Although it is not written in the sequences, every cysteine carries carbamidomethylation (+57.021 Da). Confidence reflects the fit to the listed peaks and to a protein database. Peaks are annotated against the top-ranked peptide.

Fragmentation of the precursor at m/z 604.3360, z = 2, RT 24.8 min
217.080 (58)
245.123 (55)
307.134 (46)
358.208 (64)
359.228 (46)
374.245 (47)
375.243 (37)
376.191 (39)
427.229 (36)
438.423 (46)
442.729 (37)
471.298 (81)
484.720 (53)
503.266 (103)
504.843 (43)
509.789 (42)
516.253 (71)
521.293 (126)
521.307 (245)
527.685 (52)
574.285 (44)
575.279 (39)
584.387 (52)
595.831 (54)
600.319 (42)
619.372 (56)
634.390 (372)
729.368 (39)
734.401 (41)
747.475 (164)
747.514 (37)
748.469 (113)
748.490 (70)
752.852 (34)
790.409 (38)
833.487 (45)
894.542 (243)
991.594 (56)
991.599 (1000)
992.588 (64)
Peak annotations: 521.31 y4, 634.39 y5, 747.48 y6, 894.54 y7, 991.60 y8, 217.08 b2, 574.29 b5, 374.25 int(FIL), 471.30 int(PFIL)
Match: DTPFILFLNK
Posterior probability: 0.99
Mods: none
Elemental formula: C59H90N12O15
Theoretical neutral mass: 1206.6649 Da
Observed mass: 1206.657 Da
Stretches of unproven order: D1-T2, F7-K10

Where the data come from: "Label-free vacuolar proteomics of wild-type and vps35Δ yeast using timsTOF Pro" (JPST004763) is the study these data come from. The sample derives from Saccharomyces cerevisiae. Isolated vacuoles digested with the iST kit; label-free DDA-PASEF on a timsTOF Pro; searched against UniProt yeast with PEAKS Studio X at 1% FDR. Recorded for this sample: strain: BY4741; material: isolated vacuoles; genotype: wild type; time: stationary phase. Protein digestion was performed with trypsin. The measurements were made on timsTOF Pro.